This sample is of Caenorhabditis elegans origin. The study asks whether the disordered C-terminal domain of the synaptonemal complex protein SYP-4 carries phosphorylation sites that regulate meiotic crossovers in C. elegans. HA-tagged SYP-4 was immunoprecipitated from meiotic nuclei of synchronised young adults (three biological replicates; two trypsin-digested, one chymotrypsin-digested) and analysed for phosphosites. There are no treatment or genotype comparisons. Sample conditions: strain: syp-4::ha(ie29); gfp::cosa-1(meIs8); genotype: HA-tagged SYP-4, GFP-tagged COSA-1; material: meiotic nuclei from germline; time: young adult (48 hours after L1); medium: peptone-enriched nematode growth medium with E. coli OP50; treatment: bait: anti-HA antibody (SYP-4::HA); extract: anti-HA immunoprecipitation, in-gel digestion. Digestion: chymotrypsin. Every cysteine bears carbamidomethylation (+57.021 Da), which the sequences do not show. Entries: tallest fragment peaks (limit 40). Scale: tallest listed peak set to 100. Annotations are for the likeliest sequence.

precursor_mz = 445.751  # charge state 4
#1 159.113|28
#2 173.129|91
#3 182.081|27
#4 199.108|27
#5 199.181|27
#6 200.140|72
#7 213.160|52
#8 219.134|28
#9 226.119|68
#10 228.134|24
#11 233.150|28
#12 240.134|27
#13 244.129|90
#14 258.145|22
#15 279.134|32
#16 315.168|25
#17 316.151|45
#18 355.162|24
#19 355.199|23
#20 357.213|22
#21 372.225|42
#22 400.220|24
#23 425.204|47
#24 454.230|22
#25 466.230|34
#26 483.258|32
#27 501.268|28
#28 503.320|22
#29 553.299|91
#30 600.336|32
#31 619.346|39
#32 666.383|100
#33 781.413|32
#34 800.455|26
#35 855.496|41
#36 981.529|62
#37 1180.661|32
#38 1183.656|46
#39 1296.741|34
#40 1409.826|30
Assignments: 182.081 = y1; 425.204 = y3; 553.299 = y4; 666.383 = y5; 781.413 = y6; 981.529 = y8; 1180.661 = y10; 244.129 = b2; 400.220 = b4; 501.268 = b5; 600.336 = b6; 226.119 = b2-H2O; 483.258 = b5-H2O; 372.225 = a4; 200.140 = int. AK; 240.134 = int. GVT-H2O; 258.145 = int. GVT; 316.151 = int. SID; 357.213 = int. DLK
Putative peptide: KDGVTVAKSIDLKDKY
Confidence: confident
Competing matches: none found
Modifications: none | Bonds covered: 10 of 15 | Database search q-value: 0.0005 | Protein match: Chaperonin homolog Hsp-60, mitochondrial (hsp-60, P50140) | Termini: one end was not made by the enzyme | Order not fixed by the main ion series: K1-D2, G3-V4, A7-K8, S9-I10, D14-K15